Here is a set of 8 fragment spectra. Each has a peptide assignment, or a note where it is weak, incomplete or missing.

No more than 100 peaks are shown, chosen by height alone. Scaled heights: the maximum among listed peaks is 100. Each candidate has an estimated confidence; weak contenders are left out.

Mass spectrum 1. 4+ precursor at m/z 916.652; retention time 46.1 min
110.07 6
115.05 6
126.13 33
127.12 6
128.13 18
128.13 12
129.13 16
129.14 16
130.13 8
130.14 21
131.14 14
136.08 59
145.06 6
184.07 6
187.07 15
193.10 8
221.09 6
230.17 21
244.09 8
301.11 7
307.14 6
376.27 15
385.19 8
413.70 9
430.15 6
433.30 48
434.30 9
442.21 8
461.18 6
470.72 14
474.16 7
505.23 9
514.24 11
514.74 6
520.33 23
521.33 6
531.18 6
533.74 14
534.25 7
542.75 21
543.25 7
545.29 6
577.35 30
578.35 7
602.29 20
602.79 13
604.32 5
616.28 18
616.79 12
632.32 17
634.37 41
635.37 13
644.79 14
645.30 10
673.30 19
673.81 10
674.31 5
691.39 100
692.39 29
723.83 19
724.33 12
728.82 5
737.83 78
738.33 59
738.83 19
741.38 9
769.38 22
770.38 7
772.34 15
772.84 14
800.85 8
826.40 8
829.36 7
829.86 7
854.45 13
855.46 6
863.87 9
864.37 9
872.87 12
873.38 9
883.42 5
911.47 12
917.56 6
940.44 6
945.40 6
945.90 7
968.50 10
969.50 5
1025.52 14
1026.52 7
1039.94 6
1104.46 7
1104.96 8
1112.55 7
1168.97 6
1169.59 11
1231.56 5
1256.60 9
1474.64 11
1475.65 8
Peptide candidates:
  (+229.16)-GGSGGSHGGGSGFGGES(-18.01)GGSYGGGEEASGSGGGYGGGSGK(+229.16) (0.90)
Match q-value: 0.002 | From protein: Keratin, type I cytoskeletal 9 (KRT9, P35527)
Ions assigned: y1 = 376.27, y2 = 433.30, y3 = 520.33, y4 = 577.35, y5 = 634.37, y6 = 691.39, y7 = 854.45, y8 = 911.47, y9 = 968.50, y10 = 1025.52, y11 = 1112.55, y13 = 1256.60, b5 = 545.29, b6 = 632.32, b7 = 769.38, b7++ = 385.19, b8 = 826.40, b8++ = 413.70, b9 = 883.42, b9++ = 442.21, b10 = 940.44, b10++ = 470.72, b11++ = 514.24, b12++ = 542.75, b13 = 1231.56, b13++ = 616.28, b14++ = 644.79, b15++ = 673.30, b16 = 1474.64, b16++ = 737.83, b17++ = 772.34, b18++ = 800.85, b19++ = 829.36, b20++ = 872.87, b24++ = 1039.94, b25++ = 1104.46, b26++ = 1168.97, b11-H2O++ = 505.23, b12-H2O++ = 533.74, b16-H2O++ = 728.82, b20-H2O++ = 863.87, b21-H2O++ = 945.40, a6 = 604.32, a7 = 741.38, int(GG) = 115.05, int(GS) = 145.06, int(S(-18.01)GG) = 184.07, int(GE) = 187.07, int(YG-CO) = 193.10, int(YG) = 221.09, int(GGE) = 244.09, int(GGGE) = 301.11, immonium H = 110.07, immonium Y = 136.08, cleaved tag = 230.17, reporter ion = 126.13, reporter ion = 127.12, reporter ion = 128.13, reporter ion = 128.13, reporter ion = 129.13, reporter ion = 129.14, reporter ion = 130.13, reporter ion = 130.14, reporter ion = 131.14, y2 iso1 = 434.30, b11++ iso1 = 514.74, y3 iso1 = 521.33, b12-H2O++ iso1 = 534.25, b12++ iso1 = 543.25, y4 iso1 = 578.35, b13++ iso1 = 616.79, y5 iso1 = 635.37, b14++ iso1 = 645.30, b15++ iso1 = 673.81, b15++ iso2 = 674.31, y6 iso1 = 692.39, b16++ iso1 = 738.33, b16++ iso2 = 738.83, b7 iso1 = 770.38, b17++ iso1 = 772.84, b19++ iso1 = 829.86, y7 iso1 = 855.46, b20-H2O++ iso1 = 864.37, b20++ iso1 = 873.38, b21-H2O++ iso1 = 945.90, y9 iso1 = 969.50, y10 iso1 = 1026.52, b25++ iso1 = 1104.96, b16 iso1 = 1475.65

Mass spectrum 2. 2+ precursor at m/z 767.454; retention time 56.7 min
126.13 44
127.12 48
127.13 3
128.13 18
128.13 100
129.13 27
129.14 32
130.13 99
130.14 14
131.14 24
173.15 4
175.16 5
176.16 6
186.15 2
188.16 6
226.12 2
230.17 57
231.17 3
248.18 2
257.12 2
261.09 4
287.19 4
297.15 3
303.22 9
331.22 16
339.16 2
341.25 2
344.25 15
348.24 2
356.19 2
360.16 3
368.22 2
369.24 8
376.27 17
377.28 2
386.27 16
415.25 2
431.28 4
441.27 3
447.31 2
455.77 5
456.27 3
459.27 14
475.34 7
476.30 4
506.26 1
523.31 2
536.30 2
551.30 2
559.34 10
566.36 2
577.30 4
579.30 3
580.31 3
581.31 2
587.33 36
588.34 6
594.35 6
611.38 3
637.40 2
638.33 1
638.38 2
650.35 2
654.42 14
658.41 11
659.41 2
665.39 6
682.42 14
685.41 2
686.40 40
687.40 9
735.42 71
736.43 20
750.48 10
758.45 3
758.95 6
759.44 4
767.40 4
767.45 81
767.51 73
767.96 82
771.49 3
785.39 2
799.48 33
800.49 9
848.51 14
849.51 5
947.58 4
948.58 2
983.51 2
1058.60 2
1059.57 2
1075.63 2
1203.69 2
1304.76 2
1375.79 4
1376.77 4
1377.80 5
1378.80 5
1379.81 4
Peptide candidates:
  (+229.16)-TQQVIPM(+31.99)VK(+229.16) (0.90)
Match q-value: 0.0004 | From protein: Granzyme B(G,H) (Gzmb, P04187)
Ions assigned: y1 = 376.27, y2 = 475.34, y3 = 638.38, y4 = 735.42, y4++ = 368.22, y5 = 848.51, y6 = 947.58, y7 = 1075.63, y8 = 1203.69, b1 = 331.22, b2 = 459.27, b3 = 587.33, b4 = 686.40, b5 = 799.48, b7 = 1059.57, y7-NH3 = 1058.60, b2-H2O = 441.27, a1 = 303.22, a2 = 431.28, a3 = 559.34, a4 = 658.41, a5 = 771.49, prec-H2O++ = 758.45, prec-NH3++ = 758.95, prec++ = 767.45, int(QQ) = 257.12, int(PM(+31.99)) = 261.09, int(QQV) = 356.19, int(PM(+31.99)V) = 360.16, cleaved tag = 230.17, reporter ion = 126.13, reporter ion = 127.12, reporter ion = 127.13, reporter ion = 128.13, reporter ion = 128.13, reporter ion = 129.13, reporter ion = 129.14, reporter ion = 130.13, reporter ion = 130.14, reporter ion = 131.14, cleaved tag iso1 = 231.17, y1 iso1 = 377.28, b3 iso1 = 588.34, a4 iso1 = 659.41, b4 iso1 = 687.40, y4 iso1 = 736.43, prec-NH3++ iso1 = 759.44, prec++ iso1 = 767.96, b5 iso1 = 800.49, y5 iso1 = 849.51, y6 iso1 = 948.58

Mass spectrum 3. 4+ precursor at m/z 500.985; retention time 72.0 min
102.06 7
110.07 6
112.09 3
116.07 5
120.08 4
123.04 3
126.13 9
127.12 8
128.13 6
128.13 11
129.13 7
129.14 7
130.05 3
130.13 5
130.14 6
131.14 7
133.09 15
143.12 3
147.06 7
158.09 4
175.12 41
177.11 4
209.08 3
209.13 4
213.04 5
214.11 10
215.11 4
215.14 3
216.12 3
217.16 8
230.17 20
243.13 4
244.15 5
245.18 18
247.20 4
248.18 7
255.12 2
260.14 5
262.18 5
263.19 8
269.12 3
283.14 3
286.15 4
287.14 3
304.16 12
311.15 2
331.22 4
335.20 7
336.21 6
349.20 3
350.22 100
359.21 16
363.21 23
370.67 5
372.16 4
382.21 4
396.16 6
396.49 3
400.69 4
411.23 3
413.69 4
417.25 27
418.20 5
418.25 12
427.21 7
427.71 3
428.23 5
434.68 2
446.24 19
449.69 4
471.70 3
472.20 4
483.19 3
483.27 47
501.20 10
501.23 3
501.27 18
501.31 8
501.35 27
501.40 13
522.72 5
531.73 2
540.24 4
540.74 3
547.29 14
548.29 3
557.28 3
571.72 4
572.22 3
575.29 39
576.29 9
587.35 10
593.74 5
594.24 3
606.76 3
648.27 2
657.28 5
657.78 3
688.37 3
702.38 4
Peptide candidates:
  (+229.16)-ESEITDEDIDGILER with a potassium ion in place of a proton (+37.956 Da); the site is not settled (0.90)
From protein: SWI/SNF-related matrix-associated actin-dependent regulator of chromatin subfamily A member 5 (Smarca5, Q91ZW3)
Ions assigned: y1 = 175.12, y2 = 304.16, y3 = 417.25, y3++ = 209.13, y5 = 587.35, y7++ = 427.21, y10++ = 606.76, y11++ = 657.28, b1 = 359.21, b2 = 446.24, b3 = 575.29, b4 = 688.37, y1-NH3 = 158.09, y2-H2O = 286.15, y2-NH3 = 287.14, y7-H2O++ = 418.20, y9-H2O++ = 540.24, y11-H2O++ = 648.27, b2-H2O = 428.23, b3-H2O = 557.28, a1 = 331.22, a3 = 547.29, immonium E = 102.06, immonium R-NH3 = 112.09, cleaved tag = 230.17, reporter ion = 126.13, reporter ion = 127.12, reporter ion = 128.13, reporter ion = 128.13, reporter ion = 129.13, reporter ion = 129.14, reporter ion = 130.13, reporter ion = 130.14, reporter ion = 131.14, y3 iso1 = 418.25, y7++ iso1 = 427.71, y9-H2O++ iso1 = 540.74, a3 iso1 = 548.29, b3 iso1 = 576.29, y11++ iso1 = 657.78

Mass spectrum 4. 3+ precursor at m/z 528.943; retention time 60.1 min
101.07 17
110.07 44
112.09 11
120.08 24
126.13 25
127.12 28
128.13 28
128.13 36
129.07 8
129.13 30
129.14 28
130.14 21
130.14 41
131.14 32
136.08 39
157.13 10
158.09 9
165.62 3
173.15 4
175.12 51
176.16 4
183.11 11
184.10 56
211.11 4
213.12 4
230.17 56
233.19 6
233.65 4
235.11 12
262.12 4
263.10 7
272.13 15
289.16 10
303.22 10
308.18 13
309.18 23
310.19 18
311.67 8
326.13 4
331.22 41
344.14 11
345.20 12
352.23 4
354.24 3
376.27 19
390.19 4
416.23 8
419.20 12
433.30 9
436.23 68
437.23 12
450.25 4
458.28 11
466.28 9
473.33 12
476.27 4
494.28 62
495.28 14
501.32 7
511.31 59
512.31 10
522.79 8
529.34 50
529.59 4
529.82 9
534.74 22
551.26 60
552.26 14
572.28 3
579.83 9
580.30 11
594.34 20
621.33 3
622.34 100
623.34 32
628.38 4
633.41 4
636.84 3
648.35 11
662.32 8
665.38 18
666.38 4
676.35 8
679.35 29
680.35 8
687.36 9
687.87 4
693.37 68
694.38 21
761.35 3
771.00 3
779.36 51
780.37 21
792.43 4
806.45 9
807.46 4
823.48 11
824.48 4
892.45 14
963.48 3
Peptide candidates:
  (+229.16)-TYQAIK(+100.02)DFNR (0.90)
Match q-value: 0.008 | From protein: Acetyl-CoA carboxylase 1 (Acaca, Q5SWU9)
Ions assigned: y1 = 175.12, y2 = 289.16, y3 = 436.23, y4 = 551.26, y5 = 779.36, y5++ = 390.19, y6 = 892.45, y7 = 963.48, b1 = 331.22, b2 = 494.28, b3 = 622.34, b4 = 693.37, b5 = 806.45, y1-NH3 = 158.09, y2-NH3 = 272.13, y3-NH3 = 419.20, y5-H2O = 761.35, b2-H2O = 476.27, b4-NH3 = 676.35, a1 = 303.22, a2 = 466.28, a3 = 594.34, a4 = 665.38, int(DF-CO) = 235.11, int(FN) = 262.12, int(DF) = 263.10, int(K(+100.02)D) = 344.14, immonium Q = 101.07, immonium R-NH3 = 112.09, immonium F = 120.08, immonium Y = 136.08, cleaved tag = 230.17, reporter ion = 126.13, reporter ion = 127.12, reporter ion = 128.13, reporter ion = 128.13, reporter ion = 129.13, reporter ion = 129.14, reporter ion = 130.14, reporter ion = 130.14, reporter ion = 131.14, y3 iso1 = 437.23, b2 iso1 = 495.28, y4 iso1 = 552.26, b3 iso1 = 623.34, a4 iso1 = 666.38, b4 iso1 = 694.38, y5 iso1 = 780.37, b5 iso1 = 807.46

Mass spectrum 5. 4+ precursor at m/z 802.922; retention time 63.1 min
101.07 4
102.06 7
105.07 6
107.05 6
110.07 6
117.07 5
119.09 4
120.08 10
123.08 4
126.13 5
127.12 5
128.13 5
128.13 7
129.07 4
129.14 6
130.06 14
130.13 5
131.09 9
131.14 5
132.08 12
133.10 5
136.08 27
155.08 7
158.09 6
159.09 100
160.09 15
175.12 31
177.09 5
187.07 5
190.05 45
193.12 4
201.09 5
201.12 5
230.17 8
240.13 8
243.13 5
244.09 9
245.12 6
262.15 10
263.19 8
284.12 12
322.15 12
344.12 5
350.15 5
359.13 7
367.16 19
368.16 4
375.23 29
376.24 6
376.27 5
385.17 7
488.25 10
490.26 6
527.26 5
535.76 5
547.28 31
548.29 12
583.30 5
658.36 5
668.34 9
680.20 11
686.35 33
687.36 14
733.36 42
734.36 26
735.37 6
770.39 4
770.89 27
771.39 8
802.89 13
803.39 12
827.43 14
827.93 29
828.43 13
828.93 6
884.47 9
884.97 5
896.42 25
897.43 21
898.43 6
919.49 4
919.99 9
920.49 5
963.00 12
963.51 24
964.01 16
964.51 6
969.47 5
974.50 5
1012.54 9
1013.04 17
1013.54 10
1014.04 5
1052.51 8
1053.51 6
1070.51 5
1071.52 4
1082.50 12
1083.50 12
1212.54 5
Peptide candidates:
  (+229.16)-EEPTPGETLVSAIPEEQALRDEVAQLR as its M+2 isotope (0.90)
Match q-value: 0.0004 | From protein: Coiled-coil domain-containing protein 88B (Ccdc88b, Q4QRL3)
Ions assigned: y1 = 175.12, y14++ = 827.43, y16++ = 919.49, y17++ = 963.00, y18++ = 1012.54, b2 = 488.25, b4 = 686.35, b7 = 969.47, b8 = 1070.51, y1-NH3 = 158.09, y13-NH3++ = 770.39, b4-H2O = 668.34, b8-H2O = 1052.51, a4 = 658.36, immonium Q = 101.07, immonium E = 102.06, cleaved tag = 230.17, reporter ion = 126.13, reporter ion = 127.12, reporter ion = 128.13, reporter ion = 128.13, reporter ion = 129.14, reporter ion = 130.13, reporter ion = 131.14, b4 iso1 = 687.36, y13-NH3++ iso1 = 770.89, y13-NH3++ iso2 = 771.39, y14++ iso1 = 827.93, y14++ iso2 = 828.43, y14++ iso3 = 828.93, y16++ iso1 = 919.99, y16++ iso2 = 920.49, y17++ iso1 = 963.51, y17++ iso2 = 964.01, y17++ iso3 = 964.51, y18++ iso1 = 1013.04, y18++ iso2 = 1013.54, y18++ iso3 = 1014.04, b8-H2O iso1 = 1053.51, b8 iso1 = 1071.52

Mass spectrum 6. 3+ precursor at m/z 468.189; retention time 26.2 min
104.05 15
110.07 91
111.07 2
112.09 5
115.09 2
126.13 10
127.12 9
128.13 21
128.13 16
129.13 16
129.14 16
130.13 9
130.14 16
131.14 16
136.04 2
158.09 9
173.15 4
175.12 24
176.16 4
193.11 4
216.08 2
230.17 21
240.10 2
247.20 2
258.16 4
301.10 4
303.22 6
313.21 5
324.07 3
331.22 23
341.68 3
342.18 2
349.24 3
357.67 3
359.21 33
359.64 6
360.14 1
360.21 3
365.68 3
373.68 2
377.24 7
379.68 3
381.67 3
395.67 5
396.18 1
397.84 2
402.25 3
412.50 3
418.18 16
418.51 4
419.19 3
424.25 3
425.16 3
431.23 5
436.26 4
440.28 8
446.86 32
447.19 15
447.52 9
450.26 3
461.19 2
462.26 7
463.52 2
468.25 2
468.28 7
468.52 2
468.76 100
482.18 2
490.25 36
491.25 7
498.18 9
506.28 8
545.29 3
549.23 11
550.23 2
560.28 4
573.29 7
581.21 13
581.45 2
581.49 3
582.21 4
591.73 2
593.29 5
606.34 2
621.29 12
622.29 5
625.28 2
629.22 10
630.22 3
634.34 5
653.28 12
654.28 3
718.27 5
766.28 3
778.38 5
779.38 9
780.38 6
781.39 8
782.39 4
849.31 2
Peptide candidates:
  (+229.16)-EMM(+31.99)HM(+15.99)C(+57.02)MR (0.75)
  (+229.16)-EMM(+31.99)HMC(+57.02)M(+15.99)R (0.05)
  (+229.16)-EMMHM(+31.99)C(+57.02)M(+15.99)R (0.05)
Ions assigned (top candidate): y1 = 175.12, b1 = 359.21, b2 = 490.25, b3 = 653.28, b4++ = 395.67, y1-NH3 = 158.09, y4-CH4SO = 549.23, y6-CH4SO = 849.31, a1 = 331.22, a2 = 462.26, a3 = 625.28, prec-CH4SO+++ = 446.86, int(M(+31.99)H) = 301.10, immonium M = 104.05, immonium H = 110.07, immonium R-NH3 = 112.09, cleaved tag = 230.17, reporter ion = 126.13, reporter ion = 127.12, reporter ion = 128.13, reporter ion = 128.13, reporter ion = 129.13, reporter ion = 129.14, reporter ion = 130.13, reporter ion = 130.14, reporter ion = 131.14, immonium H iso1 = 111.07, b1 iso1 = 360.21, b4++ iso1 = 396.18, prec-CH4SO+++ iso1 = 447.19, prec-CH4SO+++ iso2 = 447.52, b2 iso1 = 491.25, y4-CH4SO iso1 = 550.23, b3 iso1 = 654.28

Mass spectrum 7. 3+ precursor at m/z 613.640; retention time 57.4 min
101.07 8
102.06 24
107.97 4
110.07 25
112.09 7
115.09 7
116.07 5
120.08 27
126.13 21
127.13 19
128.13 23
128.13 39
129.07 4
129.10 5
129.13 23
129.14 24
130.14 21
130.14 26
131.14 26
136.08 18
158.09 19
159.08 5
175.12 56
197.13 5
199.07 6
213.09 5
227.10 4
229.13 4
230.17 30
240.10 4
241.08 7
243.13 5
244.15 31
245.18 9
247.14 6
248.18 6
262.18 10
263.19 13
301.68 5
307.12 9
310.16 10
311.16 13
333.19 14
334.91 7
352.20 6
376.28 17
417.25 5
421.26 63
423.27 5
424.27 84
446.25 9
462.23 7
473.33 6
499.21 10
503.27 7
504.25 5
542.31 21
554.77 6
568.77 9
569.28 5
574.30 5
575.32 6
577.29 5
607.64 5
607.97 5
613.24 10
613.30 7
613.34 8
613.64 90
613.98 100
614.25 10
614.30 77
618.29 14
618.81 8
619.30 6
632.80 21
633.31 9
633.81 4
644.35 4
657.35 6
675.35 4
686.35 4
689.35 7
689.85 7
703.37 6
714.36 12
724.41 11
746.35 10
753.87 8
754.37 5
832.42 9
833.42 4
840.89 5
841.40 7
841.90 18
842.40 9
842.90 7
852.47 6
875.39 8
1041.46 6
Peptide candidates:
  (+229.16)-SEREFQ(+0.98)EQLESAR (0.99)
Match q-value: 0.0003 | From protein: Methylcrotonoyl-CoA carboxylase subunit alpha, mitochondrial (Mccc1, Q99MR8)
Ions assigned: y1 = 175.12, y3 = 333.19, y4 = 462.23, y5 = 575.32, y6 = 703.37, y7 = 832.42, y9++ = 554.77, b2 = 446.25, b3++ = 301.68, b6++ = 504.25, b7++ = 568.77, b8++ = 632.80, b9++ = 689.35, b10++ = 753.87, y1-NH3 = 158.09, y2-NH3 = 229.13, y6-NH3 = 686.35, b4-NH3 = 714.36, prec-H2O+++ = 607.64, prec+++ = 613.64, immonium Q = 101.07, immonium E = 102.06, immonium R-NH3 = 112.09, immonium F = 120.08, cleaved tag = 230.17, reporter ion = 126.13, reporter ion = 127.13, reporter ion = 128.13, reporter ion = 128.13, reporter ion = 129.13, reporter ion = 129.14, reporter ion = 130.14, reporter ion = 130.14, reporter ion = 131.14, b7++ iso1 = 569.28, prec-H2O+++ iso1 = 607.97, prec+++ iso1 = 613.98, prec+++ iso2 = 614.30, b8++ iso1 = 633.31, b8++ iso2 = 633.81, b9++ iso1 = 689.85, b10++ iso1 = 754.37, y7 iso1 = 833.42

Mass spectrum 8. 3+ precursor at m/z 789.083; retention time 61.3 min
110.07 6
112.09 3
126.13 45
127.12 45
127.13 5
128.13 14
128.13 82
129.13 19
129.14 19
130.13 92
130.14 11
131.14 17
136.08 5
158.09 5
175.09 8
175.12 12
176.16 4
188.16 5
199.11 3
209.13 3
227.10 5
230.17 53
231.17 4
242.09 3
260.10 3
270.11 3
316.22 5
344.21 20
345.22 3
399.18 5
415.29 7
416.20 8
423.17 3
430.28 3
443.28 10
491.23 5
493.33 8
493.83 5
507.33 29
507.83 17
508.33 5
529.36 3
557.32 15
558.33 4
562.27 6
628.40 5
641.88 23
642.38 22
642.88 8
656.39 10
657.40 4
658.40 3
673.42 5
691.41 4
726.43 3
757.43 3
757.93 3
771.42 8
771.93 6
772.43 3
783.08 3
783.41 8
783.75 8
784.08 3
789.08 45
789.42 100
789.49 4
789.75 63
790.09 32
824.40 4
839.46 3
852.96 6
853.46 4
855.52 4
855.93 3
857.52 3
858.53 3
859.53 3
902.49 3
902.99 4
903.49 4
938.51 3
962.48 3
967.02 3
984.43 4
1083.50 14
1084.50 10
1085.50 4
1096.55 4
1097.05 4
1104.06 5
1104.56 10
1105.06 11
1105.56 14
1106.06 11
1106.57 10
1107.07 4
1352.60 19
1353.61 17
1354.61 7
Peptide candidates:
  (+229.16)-NVNVK(+229.16)PGDVC(+57.02)YVAGW(+15.99)GR (0.90)
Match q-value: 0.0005 | From protein: Granzyme B(G,H) (Gzmb, P04187)
Ions assigned: y1 = 175.12, y4 = 491.23, y5 = 562.27, y7 = 824.40, y8 = 984.43, y9 = 1083.50, y12 = 1352.60, b1 = 344.21, b2 = 443.28, b3 = 557.32, b4 = 656.39, b5++ = 507.33, b8++ = 641.88, b9++ = 691.41, b10++ = 771.42, b11++ = 852.96, b12++ = 902.49, y1-NH3 = 158.09, y3-H2O = 416.20, a1 = 316.22, a2 = 415.29, a4 = 628.40, prec-H2O+++ = 783.08, prec-NH3+++ = 783.41, prec+++ = 789.08, int(VC(+57.02)) = 260.10, int(PGD) = 270.11, int(VC(+57.02)Y) = 423.17, immonium R-NH3 = 112.09, immonium Y = 136.08, cleaved tag = 230.17, reporter ion = 126.13, reporter ion = 127.12, reporter ion = 127.13, reporter ion = 128.13, reporter ion = 128.13, reporter ion = 129.13, reporter ion = 129.14, reporter ion = 130.13, reporter ion = 130.14, reporter ion = 131.14, cleaved tag iso1 = 231.17, b1 iso1 = 345.22, b5++ iso1 = 507.83, b5++ iso2 = 508.33, b3 iso1 = 558.33, b8++ iso1 = 642.38, b8++ iso2 = 642.88, b10++ iso1 = 771.93, b10++ iso2 = 772.43, prec-NH3+++ iso1 = 783.75, prec-NH3+++ iso2 = 784.08, prec+++ iso1 = 789.42, prec+++ iso2 = 789.75, prec+++ iso3 = 790.09, b11++ iso1 = 853.46, b12++ iso1 = 902.99, b12++ iso2 = 903.49, y9 iso1 = 1084.50, y9 iso2 = 1085.50, y12 iso1 = 1353.61, y12 iso2 = 1354.61

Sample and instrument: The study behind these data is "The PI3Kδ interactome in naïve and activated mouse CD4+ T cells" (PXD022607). This sample is of Mus musculus origin. Sample conditions: material: CD4+ T cell blasts; extract: streptavidin affinity purification; mixed: p110δ-AviTag vs control pull-down, unstimulated vs TCR-stimulated. For digestion, trypsin was used. Spectra from Q Exactive Plus, fragmentation method HCD.